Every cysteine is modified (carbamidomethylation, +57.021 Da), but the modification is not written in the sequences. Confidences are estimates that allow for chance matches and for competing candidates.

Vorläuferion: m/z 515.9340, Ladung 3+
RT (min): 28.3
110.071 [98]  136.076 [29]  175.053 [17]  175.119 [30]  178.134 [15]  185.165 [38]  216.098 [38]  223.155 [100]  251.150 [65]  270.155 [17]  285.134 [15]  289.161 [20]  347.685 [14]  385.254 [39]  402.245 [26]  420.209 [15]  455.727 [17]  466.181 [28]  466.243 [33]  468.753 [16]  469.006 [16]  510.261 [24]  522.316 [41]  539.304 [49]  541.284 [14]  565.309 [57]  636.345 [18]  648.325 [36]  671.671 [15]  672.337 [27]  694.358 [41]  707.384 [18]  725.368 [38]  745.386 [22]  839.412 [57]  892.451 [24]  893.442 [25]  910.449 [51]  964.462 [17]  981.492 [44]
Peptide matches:
1. HITNVAANGEHLNR - near certain
Formula: C64H104N24O21
Precursor mass error: -0.4 ppm
Intensity explained: 67%
Bonds covered: 10 of 13
Protein match: DET1 homolog (DET1, Q7L5Y6)
Residues whose order the peaks leave open: H1-I2, T3-N4, G9-E10
What each peak is: H immonium = 110.071 | y1 = 175.119 | internal TN = 216.098 | a2 = 223.155 | b2 = 251.150 | y4^2 = 270.155 | y2 = 289.161 | y3 = 402.245 | y7^2 = 420.209 | y8^2 = 455.727 | b4 = 466.243 | prec-NH3^3 = 510.261 | y4 = 539.304 | b5 = 565.309 | b6 = 636.345 | y12^2 = 648.325 | b7 = 707.384 | y6 = 725.368 | y7 = 839.412 | y8 = 910.449 | y9-NH3 = 964.462 | y9 = 981.492

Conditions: The sample under study is from Homo sapiens. Fragmentation was done with HCD.